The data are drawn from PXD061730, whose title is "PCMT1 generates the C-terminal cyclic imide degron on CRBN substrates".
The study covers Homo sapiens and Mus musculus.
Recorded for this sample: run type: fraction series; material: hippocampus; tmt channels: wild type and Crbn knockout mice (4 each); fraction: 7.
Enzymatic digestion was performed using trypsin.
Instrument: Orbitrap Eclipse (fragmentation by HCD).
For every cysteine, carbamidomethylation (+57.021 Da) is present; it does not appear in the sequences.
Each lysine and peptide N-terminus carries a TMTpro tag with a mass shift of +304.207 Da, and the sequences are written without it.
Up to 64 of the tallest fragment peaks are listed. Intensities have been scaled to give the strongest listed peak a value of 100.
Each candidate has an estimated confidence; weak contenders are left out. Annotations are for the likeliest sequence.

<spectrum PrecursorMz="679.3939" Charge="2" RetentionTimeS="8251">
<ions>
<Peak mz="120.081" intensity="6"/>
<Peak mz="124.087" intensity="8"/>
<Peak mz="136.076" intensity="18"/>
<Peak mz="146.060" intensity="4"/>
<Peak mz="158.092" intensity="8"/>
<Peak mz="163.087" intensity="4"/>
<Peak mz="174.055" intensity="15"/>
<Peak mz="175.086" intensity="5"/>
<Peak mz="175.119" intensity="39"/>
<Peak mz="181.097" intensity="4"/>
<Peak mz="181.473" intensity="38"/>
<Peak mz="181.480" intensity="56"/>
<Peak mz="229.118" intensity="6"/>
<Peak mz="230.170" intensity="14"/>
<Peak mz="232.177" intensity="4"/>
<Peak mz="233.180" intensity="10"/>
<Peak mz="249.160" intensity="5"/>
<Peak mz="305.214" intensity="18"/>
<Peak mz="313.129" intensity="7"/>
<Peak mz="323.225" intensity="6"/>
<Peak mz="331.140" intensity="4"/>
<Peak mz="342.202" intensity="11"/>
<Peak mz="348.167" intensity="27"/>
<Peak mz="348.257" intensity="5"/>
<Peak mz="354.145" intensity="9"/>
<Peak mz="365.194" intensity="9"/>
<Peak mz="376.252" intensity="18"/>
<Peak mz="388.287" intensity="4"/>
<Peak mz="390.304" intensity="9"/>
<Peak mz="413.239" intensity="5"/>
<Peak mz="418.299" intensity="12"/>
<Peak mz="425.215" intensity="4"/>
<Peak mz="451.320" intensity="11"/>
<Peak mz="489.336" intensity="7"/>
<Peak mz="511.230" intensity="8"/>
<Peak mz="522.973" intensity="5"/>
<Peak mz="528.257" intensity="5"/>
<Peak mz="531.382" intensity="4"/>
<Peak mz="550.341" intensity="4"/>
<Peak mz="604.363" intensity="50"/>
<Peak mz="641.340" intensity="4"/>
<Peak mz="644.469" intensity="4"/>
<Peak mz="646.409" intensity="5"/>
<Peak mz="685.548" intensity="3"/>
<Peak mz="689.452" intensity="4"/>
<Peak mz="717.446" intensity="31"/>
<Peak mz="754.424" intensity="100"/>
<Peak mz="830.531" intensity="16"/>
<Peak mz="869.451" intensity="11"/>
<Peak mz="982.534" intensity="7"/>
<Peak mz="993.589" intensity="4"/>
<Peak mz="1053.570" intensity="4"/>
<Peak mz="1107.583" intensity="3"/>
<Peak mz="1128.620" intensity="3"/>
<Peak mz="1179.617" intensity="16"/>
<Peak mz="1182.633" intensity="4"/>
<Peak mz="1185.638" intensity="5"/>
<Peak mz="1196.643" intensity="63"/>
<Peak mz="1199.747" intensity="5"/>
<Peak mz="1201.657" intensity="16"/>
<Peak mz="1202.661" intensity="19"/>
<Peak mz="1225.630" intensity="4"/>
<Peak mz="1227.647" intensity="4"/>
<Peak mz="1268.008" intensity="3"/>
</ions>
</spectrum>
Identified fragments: 175.119: y1; 365.194: y2; 528.257: y3; 641.340: y4; 754.424: y5; 869.451: y6; 982.534: y7; 376.252: b1; 489.336: b2; 604.363: b3; 717.446: b4; 830.531: b5; 993.589: b6; 158.092: y1-NH3; 348.167: y2-NH3; 511.230: y3-NH3; 348.257: a1; 689.452: a4; 229.118: int. ID; 342.202: int. IDL; 354.145: int. YW(+3.99); 136.076: Y immonium; 305.214: whole tag
Proposed sequence: AIDLLYW(+3.99)R
Confidence: fairly confident, 90%
PTMs: oxidation to kynurenine on W7
Molecular formula: C58[13C]7H101N13[15N]2O16
Theoretical neutral mass: 1356.7726 Da
Precursor mass error: +0.5 ppm
Intensity explained: 50%
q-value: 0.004
Observed mass: 1356.773 Da
Stretches of unproven order: none